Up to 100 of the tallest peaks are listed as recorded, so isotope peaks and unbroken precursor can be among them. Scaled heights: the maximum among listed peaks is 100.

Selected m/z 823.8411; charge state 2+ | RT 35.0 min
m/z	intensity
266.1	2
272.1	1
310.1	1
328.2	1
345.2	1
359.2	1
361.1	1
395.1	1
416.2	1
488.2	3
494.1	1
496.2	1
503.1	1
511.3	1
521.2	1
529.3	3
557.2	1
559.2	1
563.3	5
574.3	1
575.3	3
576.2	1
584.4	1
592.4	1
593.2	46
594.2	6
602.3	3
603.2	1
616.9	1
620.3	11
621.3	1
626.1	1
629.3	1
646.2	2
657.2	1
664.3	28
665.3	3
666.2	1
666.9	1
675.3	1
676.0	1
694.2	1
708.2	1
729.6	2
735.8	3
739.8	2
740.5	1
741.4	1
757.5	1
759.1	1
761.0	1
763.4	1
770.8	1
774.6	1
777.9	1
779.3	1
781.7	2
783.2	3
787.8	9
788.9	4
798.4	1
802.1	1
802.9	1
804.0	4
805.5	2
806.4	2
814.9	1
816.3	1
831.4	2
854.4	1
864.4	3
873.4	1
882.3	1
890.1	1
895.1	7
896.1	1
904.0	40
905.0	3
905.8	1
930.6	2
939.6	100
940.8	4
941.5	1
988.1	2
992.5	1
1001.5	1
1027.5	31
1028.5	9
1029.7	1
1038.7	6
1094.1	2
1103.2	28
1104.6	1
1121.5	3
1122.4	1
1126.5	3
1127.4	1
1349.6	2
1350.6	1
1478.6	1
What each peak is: y5 (646.2) | y7 (831.4) | y8 (930.6) | y9 (1027.5) | y10 (1126.5) | b6 (620.3) | b6-H2O (602.3) | b6-H2O 13C (603.2) | b6 13C (621.3) | y9 13C (1028.5) | y10 13C (1127.4)
Leading candidate: SGDTC[+57.0215]VPVGQC[+57.0215]GC[+57.0215]LH [0.90]
Elemental formula: C64H103N21O24S3; Theoretical neutral mass: 1645.6647 Da; Mass error: +1.8 ppm; Cleavages seen: 5 of 14; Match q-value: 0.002; Taxon: Homo sapiens; Stretches of unproven order: S1-C5, G9-Q10, C11-H15

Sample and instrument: The sample was prepared from Homo sapiens. Conditions of this sample: method: Orbitrap Fusion Lumos, chymotrypsin digest, CID. The peptides result from digestion with chymotrypsin. Ion dissociation was performed by CID. The fragment scans are low resolution (about ±0.5 m/z).